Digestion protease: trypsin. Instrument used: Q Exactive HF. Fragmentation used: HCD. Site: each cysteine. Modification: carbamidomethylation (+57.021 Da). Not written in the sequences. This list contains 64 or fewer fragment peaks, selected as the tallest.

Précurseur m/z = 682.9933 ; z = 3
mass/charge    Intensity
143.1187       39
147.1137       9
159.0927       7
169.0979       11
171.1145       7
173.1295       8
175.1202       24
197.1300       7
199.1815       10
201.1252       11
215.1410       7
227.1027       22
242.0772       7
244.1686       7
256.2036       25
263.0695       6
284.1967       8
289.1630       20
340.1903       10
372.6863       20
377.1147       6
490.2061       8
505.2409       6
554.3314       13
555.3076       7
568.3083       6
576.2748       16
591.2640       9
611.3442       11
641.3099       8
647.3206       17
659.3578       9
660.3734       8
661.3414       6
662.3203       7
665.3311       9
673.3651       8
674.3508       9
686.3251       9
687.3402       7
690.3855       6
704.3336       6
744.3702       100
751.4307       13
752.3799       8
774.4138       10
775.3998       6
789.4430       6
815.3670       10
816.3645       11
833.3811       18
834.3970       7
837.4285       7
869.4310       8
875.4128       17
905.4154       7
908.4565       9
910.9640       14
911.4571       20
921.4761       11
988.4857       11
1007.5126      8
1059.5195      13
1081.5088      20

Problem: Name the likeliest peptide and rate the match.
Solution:
* DM[Oxidation]NLTLEPEIMPAATDNR (99%)

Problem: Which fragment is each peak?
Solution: 175.1202 [y1], 289.1630 [y2], 505.2409 [y4], 576.2748 [y5], 647.3206 [y6], 744.3702 [y7], 372.6863 [y7^2], 875.4128 [y8], 988.4857 [y9], 263.0695 [b2], 377.1147 [b3], 490.2061 [b4], 704.3336 [b6], 833.3811 [b7], 686.3251 [b6-H2O], 815.3670 [b7-H2O], 816.3645 [b7-NH3], 340.1903 [internal LEP]

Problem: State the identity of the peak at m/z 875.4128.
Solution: The ion at m/z 875.4128 is y8, corresponding to the last 8 residues (MPAATDNR), charge 1+.